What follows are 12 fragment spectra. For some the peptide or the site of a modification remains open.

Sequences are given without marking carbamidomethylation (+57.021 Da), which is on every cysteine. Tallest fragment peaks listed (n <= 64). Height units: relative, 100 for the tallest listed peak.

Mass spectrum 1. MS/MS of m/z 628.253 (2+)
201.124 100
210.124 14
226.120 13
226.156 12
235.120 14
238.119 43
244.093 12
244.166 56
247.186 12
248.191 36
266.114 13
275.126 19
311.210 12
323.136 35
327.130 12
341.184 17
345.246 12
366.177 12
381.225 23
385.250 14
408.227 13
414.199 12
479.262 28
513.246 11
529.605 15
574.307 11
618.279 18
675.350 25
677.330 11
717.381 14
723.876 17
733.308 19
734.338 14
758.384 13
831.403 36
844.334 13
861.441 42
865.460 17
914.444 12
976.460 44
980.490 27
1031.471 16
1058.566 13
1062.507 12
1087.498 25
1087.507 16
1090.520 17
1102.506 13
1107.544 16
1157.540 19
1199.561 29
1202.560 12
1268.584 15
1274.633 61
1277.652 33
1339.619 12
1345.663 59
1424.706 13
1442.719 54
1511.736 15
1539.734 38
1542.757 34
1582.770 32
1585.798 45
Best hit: GGET(+79.97)PGSEQWK [0.90]
PTMs: phosphorylation on T4 | Formula: C50H75N14O22P | Calculated monoisotopic mass: 1254.4918 Da | Source protein: C-Jun-amino-terminal kinase-interacting protein 4 (SPAG9, O60271)
Ions assigned: 677.33 y5, 734.34 y6, 831.40 y7, 244.09 b3, 914.44 y8-H3PO4, 327.13 b4-H3PO4

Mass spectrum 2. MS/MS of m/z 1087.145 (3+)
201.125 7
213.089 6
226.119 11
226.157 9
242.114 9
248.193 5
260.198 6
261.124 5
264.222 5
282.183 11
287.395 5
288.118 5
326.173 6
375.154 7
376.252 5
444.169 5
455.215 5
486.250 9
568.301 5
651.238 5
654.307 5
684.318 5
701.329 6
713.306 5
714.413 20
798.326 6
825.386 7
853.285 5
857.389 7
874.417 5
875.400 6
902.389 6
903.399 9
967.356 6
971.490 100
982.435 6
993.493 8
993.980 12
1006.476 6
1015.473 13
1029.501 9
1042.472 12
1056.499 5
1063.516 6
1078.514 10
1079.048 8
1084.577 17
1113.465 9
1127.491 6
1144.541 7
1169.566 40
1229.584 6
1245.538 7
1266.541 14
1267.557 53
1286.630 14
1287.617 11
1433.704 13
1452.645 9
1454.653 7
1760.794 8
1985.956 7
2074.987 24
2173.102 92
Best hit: STADSGGEGLETAPKS(+79.97)EEFSDLPCPVEEIK [0.90]
PTMs: phosphorylation on S16 | Formula: C134H212N33O57PS | Calculated monoisotopic mass: 3258.4163 Da | Source protein: Biorientation of chromosomes in cell division protein 1-like 1 (BOD1L1, Q8NFC6)
Ions assigned: 260.20 y2, 714.41 y6, 971.49 y8, 486.25 y8++, 1084.58 y9, 1286.63 y11, 1433.70 y12, 1042.47 y17++, 375.15 b4, 701.33 b15++, 1760.79 y15-H3PO4, 1985.96 y17-H3PO4, 993.49 y17-H3PO4++, 242.11 b3-H2O, 444.17 b5-H2O, 288.12 int TAD, 326.17 int DLP, 455.22 int PVEE, 568.30 int PVEEI, 651.24 int PKS(+79.97)EE

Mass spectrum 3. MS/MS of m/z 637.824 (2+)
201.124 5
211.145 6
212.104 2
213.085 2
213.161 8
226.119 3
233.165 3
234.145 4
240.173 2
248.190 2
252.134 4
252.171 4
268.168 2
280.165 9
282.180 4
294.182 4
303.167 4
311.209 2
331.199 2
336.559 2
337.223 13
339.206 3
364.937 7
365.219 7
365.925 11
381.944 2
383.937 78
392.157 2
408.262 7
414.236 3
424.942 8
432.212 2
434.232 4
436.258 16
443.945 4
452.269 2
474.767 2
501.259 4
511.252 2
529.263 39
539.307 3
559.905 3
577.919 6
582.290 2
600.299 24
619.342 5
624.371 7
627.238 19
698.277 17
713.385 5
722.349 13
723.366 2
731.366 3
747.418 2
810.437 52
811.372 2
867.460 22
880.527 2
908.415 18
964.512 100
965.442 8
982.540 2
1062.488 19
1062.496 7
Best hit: VLPGPIAPES(+79.97)SK [0.85]; alternatively VLPGPIAPESS(+79.97)K [0.10]
These differ only in where the modification sits.
PTMs: phosphorylation on S10 | Formula: C54H92N13O20P | Calculated monoisotopic mass: 1273.6319 Da | Source protein: Chromodomain-helicase-DNA-binding protein 8 (CHD8, Q9HCK8)
Ions assigned for the leading candidate: 234.15 y2, 627.24 y5, 698.28 y6, 908.42 y8, 965.44 y9, 1062.49 y10, 213.16 b2, 303.17 y3-H3PO4, 432.21 y4-H3PO4, 529.26 y5-H3PO4, 600.30 y6-H3PO4, 713.39 y7-H3PO4, 810.44 y8-H3PO4, 867.46 y9-H3PO4, 434.23 y9-H3PO4++, 964.51 y10-H3PO4, 539.31 y11-H3PO4++, 211.15 int LP, 252.13 int PGP, 268.17 int LPG, 282.18 int PIA, 339.21 int GPIA, 365.22 int LPGP, 436.26 int PGPIA

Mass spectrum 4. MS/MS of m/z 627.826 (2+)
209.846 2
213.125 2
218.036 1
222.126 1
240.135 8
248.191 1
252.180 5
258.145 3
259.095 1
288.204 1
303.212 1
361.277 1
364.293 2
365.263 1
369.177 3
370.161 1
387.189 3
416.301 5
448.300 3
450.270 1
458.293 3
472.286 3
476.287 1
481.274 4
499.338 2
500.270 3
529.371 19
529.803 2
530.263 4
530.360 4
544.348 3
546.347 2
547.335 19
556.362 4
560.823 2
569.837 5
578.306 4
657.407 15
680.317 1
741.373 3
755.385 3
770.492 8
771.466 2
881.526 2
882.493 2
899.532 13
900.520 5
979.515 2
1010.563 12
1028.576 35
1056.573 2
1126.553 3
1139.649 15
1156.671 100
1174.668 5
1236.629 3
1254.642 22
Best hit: KEEITGT(+79.97)LRK [0.95]; alternatively KEEIT(+79.97)GTLRK [0.05]
These differ only in where the modification sits.
PTMs: phosphorylation on T7 | Formula: C50H92N15O20P | Calculated monoisotopic mass: 1253.6381 Da | Source protein: Talin-1 (TLN1, Q9Y490)
Ions assigned for the leading candidate: 303.21 y2, 416.30 y3, 755.39 y6, 1126.55 y9, 258.15 b2, 387.19 b3, 500.27 b4, 499.34 y4-H3PO4, 556.36 y5-H3PO4, 657.41 y6-H3PO4, 770.49 y7-H3PO4, 899.53 y8-H3PO4, 979.52 y8-H2O, 450.27 y8-H3PO4++, 1028.58 y9-H3PO4, 240.14 b2-H2O, 369.18 b3-H2O, 370.16 b3-NH3, 741.37 b7-H3PO4, 1010.56 b9-H3PO4, 1254.64 prec

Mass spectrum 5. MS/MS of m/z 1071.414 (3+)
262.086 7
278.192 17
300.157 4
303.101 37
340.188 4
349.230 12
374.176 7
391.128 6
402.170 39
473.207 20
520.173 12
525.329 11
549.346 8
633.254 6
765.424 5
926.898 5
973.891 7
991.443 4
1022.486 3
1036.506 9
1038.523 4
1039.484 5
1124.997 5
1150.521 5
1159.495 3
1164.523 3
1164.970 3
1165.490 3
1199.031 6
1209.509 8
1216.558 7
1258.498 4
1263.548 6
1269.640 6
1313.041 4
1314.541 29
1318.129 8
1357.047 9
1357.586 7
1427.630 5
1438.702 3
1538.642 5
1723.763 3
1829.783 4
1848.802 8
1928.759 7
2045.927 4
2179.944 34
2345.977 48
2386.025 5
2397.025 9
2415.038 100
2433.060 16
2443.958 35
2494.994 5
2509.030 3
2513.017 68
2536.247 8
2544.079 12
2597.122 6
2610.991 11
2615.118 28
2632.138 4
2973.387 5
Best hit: (+42.01)-MEVAEPS(+79.97)S(+79.97)PTEEEEEEEEHSAEPRPR [0.85]; alternatively other [0.15]
PTMs: acetylation on the N-terminus, phosphorylation on S7 and phosphorylation on S8 | Formula: C124H192N34O60P2S | Calculated monoisotopic mass: 3211.2214 Da | Source protein: BRISC and BRCA1-A complex member 1 (BABAM1, Q9NWV8)
Ions assigned: 525.33 y4, 1723.76 y14, 926.90 y15++, 2179.94 y18, 2610.99 y21, 303.10 b2, 402.17 b3, 473.21 b4, 1164.97 y19-H2O++, 2513.02 y21-H3PO4, 1357.05 y23-H3PO4++, 374.18 a3, 300.16 int EVA

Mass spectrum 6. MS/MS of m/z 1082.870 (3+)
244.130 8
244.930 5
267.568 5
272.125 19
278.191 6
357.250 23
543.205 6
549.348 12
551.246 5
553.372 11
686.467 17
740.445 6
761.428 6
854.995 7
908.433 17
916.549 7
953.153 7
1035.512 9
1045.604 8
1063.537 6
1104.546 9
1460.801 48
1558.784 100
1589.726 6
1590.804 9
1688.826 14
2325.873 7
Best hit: DGVLTLANNVT(+79.97)PAKDVPPLSETEAT(+79.97)PVPIK [0.40]; alternatively DGVLT(+79.97)LANNVTPAKDVPPLSETEAT(+79.97)PVPIK [0.15]; alternatively other [0.45]
These differ only in where the modification sits.
Ions assigned for the leading candidate: 357.25 y3, 553.37 y5, 1035.51 y9, 1558.78 y14, 272.13 b3, 1688.83 b16, 1460.80 y14-H3PO4, 244.13 a3

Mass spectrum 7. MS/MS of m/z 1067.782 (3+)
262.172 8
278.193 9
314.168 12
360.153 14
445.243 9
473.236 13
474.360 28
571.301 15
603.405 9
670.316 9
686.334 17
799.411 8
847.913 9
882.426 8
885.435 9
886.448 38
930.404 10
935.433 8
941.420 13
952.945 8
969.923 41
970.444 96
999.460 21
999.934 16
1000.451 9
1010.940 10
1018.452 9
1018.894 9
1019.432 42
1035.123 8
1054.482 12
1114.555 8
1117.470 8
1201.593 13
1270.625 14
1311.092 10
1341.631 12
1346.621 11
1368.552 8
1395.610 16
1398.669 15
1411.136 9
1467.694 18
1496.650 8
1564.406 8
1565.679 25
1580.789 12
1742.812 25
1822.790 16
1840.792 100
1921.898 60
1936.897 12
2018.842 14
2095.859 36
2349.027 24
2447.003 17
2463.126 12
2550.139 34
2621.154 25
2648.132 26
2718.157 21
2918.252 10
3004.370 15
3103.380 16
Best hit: ALEAASLSQHPPS(+79.97)LCIS(+79.97)DSEEEEEERK [0.20]; alternatively ALEAASLSQHPPSLCIS(+79.97)DS(+79.97)EEEEEERK [0.20]; alternatively ALEAASLSQHPPS(+79.97)LCISDS(+79.97)EEEEEERK [0.10]; alternatively other [0.50]
These differ only in where the modification sits.
Ions assigned for the leading candidate: 1565.68 y26++, 314.17 b3, 1019.43 b18++, 930.40 y7-H2O, 2095.86 y17-H3PO4, 2648.13 y22-H3PO4, 1395.61 y24-H3PO4++, 970.44 b18-H3PO4++, 1035.12 prec-H3PO4+++

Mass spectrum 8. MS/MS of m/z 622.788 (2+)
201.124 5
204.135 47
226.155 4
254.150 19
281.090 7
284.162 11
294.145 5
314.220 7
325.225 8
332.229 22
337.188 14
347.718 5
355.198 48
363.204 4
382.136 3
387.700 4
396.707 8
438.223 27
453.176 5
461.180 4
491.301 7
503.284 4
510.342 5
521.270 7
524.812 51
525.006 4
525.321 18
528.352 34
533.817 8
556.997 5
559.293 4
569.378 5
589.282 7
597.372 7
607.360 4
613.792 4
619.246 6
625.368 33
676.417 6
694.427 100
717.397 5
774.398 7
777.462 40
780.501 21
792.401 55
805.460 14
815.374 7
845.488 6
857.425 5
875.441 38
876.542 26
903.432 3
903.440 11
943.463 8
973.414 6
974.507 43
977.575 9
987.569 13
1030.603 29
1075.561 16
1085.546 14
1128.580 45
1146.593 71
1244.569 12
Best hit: ATVT(+79.97)PS(+79.97)PVKGK [0.99]
PTMs: phosphorylation on T4 and phosphorylation on S6 | Formula: C48H87N13O21P2 | Calculated monoisotopic mass: 1243.5615 Da | Source protein: Nuclear ubiquitous casein and cyclin-dependent kinase substrate 1 (NUCKS1, Q9H1E3)
Ions assigned: 204.14 y2, 332.23 y3, 528.35 y5, 792.40 y7, 396.71 y7++, 973.41 y8, 453.18 b4, 314.22 y3-H2O, 597.37 y6-H3PO4, 694.43 y7-H3PO4, 774.40 y7-H2O, 347.72 y7-H3PO4++, 387.70 y7-H2O++, 875.44 y8-H3PO4, 438.22 y8-H3PO4++, 974.51 y9-H3PO4, 1075.56 y10-H3PO4, 254.15 b3-H2O, 355.20 b4-H3PO4, 619.25 b6-H3PO4, 815.37 b8-H3PO4, 943.46 b9-H3PO4, 613.79 prec-H2O++, 1244.57 prec, 201.12 int TV, 281.09 int VT(+79.97), 325.23 int PVK, 382.14 int TVT(+79.97), 461.18 int PS(+79.97)PV

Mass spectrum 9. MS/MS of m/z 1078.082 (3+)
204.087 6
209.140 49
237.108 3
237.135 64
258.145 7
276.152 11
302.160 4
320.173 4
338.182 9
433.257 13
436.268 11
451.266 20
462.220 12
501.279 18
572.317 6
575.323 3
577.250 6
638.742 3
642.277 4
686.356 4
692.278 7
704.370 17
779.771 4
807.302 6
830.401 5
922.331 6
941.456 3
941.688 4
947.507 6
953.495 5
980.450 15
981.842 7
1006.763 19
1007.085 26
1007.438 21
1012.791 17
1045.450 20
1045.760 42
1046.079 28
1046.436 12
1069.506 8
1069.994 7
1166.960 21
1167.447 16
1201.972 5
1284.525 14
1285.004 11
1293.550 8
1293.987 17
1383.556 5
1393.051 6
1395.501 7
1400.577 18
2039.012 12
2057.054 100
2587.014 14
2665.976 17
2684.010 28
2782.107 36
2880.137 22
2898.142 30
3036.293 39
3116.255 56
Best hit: HVTLPSS(+79.97)PRSNT(+79.97)PMGDKDDDDDDDADEK [0.70]; alternatively HVTLPSS(+79.97)PRS(+79.97)NTPMGDKDDDDDDDADEK [0.15]; alternatively other [0.15]
These differ only in where the modification sits.
Source protein: E3 ubiquitin-protein ligase UBR4 (UBR4, Q5T4S7)
Ions assigned for the leading candidate: 276.15 y2, 462.22 y4, 577.25 y5, 692.28 y6, 807.30 y7, 922.33 y8, 1395.50 y12, 237.14 b2, 338.18 b3, 451.27 b4, 258.15 y2-H2O, 1166.96 y21-H3PO4++, 1293.99 y23-H3PO4++, 2684.01 y24-H3PO4, 2898.14 y26-H3PO4, 320.17 b3-H2O, 433.26 b4-H2O, 704.37 b7-H3PO4, 209.14 a2

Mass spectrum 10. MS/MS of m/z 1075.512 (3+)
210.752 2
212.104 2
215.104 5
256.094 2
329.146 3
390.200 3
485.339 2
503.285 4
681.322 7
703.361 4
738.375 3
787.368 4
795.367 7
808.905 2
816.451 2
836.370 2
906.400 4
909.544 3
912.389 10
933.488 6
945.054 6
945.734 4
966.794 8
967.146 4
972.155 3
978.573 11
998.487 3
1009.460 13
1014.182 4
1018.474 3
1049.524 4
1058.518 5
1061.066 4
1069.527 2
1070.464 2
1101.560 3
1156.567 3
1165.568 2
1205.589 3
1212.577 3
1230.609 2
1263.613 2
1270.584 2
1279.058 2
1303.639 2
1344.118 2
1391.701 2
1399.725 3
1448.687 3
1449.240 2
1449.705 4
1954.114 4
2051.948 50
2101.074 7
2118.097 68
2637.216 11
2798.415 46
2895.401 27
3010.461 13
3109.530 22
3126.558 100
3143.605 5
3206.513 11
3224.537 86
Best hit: DVNPGGKEET(+79.97)PGQRPAVTETHQLAELNEK [0.75]; alternatively DVNPGGKEETPGQRPAVTET(+79.97)HQLAELNEK [0.10]; alternatively DVNPGGKEETPGQRPAVT(+79.97)ETHQLAELNEK [0.05]
These differ only in where the modification sits.
Source protein: Serine/arginine repetitive matrix protein 2 (SRRM2, Q9UQ35)
Ions assigned for the leading candidate: 390.20 y3, 503.29 y4, 703.36 y6, 816.45 y7, 2118.10 y19, 1448.69 y26++, 3010.46 y27, 3109.53 y28, 215.10 b2, 329.15 b3, 1165.57 y10-NH3, 2101.07 y19-NH3, 1205.59 y21-H2O++, 1270.58 y22-NH3++, 2798.42 y26-H3PO4, 1399.73 y26-H3PO4++, 1009.46 b10-H3PO4, 1069.53 prec-H2O+++, 3224.54 prec, 212.10 int PGG

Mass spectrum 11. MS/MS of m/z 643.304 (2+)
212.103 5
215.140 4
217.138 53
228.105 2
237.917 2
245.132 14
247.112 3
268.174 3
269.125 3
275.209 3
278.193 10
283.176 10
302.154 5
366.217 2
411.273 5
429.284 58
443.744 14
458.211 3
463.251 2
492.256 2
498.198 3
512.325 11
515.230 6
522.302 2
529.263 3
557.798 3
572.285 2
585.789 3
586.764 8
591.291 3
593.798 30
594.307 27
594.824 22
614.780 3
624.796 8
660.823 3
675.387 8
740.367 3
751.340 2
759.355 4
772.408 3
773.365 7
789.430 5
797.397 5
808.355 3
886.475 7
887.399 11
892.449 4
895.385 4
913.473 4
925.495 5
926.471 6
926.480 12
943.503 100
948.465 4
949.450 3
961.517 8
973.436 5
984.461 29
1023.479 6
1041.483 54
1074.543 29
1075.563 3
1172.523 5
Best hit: IMGPNYT(+79.97)PGKK [0.99]
PTMs: phosphorylation on T7 | Formula: C54H89N14O18PS | Calculated monoisotopic mass: 1284.5938 Da | Source protein: Elongation factor 2 (EEF2, P13639)
Ions assigned: 275.21 y2, 429.28 y4, 773.37 y6, 887.40 y7, 984.46 y8, 1041.48 y9, 1172.52 y10, 586.76 y10++, 245.13 b2, 302.15 b3, 411.27 y4-H2O, 512.33 y5-H3PO4, 675.39 y6-H3PO4, 789.43 y7-H3PO4, 886.48 y8-H3PO4, 443.74 y8-H3PO4++, 943.50 y9-H3PO4, 1023.48 y9-H2O, 1074.54 y10-H3PO4, 759.36 b7-H3PO4, 217.14 a2, 212.10 int PN, 269.13 int GPN, 283.18 int PGK

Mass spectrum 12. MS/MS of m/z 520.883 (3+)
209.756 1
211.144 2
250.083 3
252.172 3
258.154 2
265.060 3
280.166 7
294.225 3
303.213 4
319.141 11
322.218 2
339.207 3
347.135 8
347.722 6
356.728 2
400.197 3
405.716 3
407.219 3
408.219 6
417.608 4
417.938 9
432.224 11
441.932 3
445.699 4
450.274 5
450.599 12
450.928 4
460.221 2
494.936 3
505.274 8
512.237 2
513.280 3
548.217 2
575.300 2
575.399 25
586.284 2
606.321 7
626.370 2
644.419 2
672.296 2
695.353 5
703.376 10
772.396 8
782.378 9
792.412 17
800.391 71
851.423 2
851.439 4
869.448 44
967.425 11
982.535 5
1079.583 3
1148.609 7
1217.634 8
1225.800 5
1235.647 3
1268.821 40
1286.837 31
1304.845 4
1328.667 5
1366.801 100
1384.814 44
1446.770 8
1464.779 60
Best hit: ESS(+79.97)PIPS(+79.97)PTSDRK [0.65]; alternatively ES(+79.97)SPIPS(+79.97)PTSDRK [0.25]
These differ only in where the modification sits.
Source protein: Spectrin beta chain, non-erythrocytic 1 (SPTBN1, Q01082)
Ions assigned for the leading candidate: 303.21 y2, 505.27 y4, 606.32 y5, 703.38 y6, 967.43 y8, 772.40 y7-H3PO4, 869.45 y8-H3PO4, 982.54 y9-H3PO4, 1079.58 y10-H3PO4

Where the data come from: Origin (species): Homo sapiens. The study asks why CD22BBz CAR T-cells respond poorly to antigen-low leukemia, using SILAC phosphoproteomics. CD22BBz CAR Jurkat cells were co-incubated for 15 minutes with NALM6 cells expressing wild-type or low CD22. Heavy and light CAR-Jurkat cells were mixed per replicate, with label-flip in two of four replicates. The digesting enzyme was trypsin. The instrument was Q Exactive HF-X. Fragment m/z values are singly charged equivalents where a charge could be assigned, and as recorded otherwise.